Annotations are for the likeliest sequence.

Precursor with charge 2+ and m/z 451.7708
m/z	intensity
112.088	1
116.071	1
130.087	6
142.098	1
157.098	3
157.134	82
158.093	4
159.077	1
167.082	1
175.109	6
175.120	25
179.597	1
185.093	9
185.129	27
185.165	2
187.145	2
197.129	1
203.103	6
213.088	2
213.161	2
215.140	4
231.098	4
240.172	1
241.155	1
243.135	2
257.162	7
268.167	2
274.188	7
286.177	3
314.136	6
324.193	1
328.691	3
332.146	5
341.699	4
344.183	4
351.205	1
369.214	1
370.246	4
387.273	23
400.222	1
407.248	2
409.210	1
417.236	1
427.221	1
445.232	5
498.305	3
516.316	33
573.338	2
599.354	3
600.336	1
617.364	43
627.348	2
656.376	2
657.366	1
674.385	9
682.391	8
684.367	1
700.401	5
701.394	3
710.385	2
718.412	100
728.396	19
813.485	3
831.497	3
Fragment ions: 112.088 imm R-NH3 | 157.134 a2 | 158.093 y1-NH3 | 175.109 int(TT-CO) | 175.120 y1 | 185.093 int(TT-H2O) | 185.129 b2 | 185.165 int(LV-CO) | 187.145 int(LT-CO) | 197.129 int(LT-H2O) | 203.103 int(TT) | 213.088 int(TE-H2O) | 213.161 int(LV) | 215.140 int(LT) | 231.098 int(TE) | 243.135 int(EL) | 257.162 y2-NH3 | 268.167 b3-H2O | 274.188 y2 | 286.177 b3 | 314.136 int(TTE-H2O) | 332.146 int(TTE) | 344.183 int(TEL) | 369.214 b4-H2O | 370.246 y3-NH3 | 387.273 y3 | 407.248 y7-H2O 2+ | 445.232 int(LTTE) | 498.305 y4-H2O | 516.316 y4 | 599.354 y5-H2O | 600.336 y5-NH3 | 617.364 y5 | 700.401 y6-H2O | 718.412 y6 | 813.485 y7-H2O | 831.497 y7
Candidates, best first:
1. ALTTELVR - confident, 99%
Mods: none
Elemental formula: C39H71N11O13
Calculated monoisotopic mass: 901.5233 Da
Error: +4.2 ppm
Bond coverage: 7 of 7
Source protein: 50S ribosomal protein L17 (rplQ, A0ACC7S1A1)
Species: Dolichospermum flos-aquae

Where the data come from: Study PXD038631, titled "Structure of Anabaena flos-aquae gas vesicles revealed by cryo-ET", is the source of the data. Sample: Dolichospermum flos-aquae 04-10. Cross-linking mass spectrometry of purified native gas vesicles from Anabaena flos-aquae, used to support a cryo-electron tomography structure of the gas vesicle shell. Two runs, one per cross-linker (BS3 or DSSO). Recorded for this sample: material: purified gas vesicles; treatment: cross-linker DSSO. Protein cleavage by trypsin. Instrument: Q Exactive HF, HCD.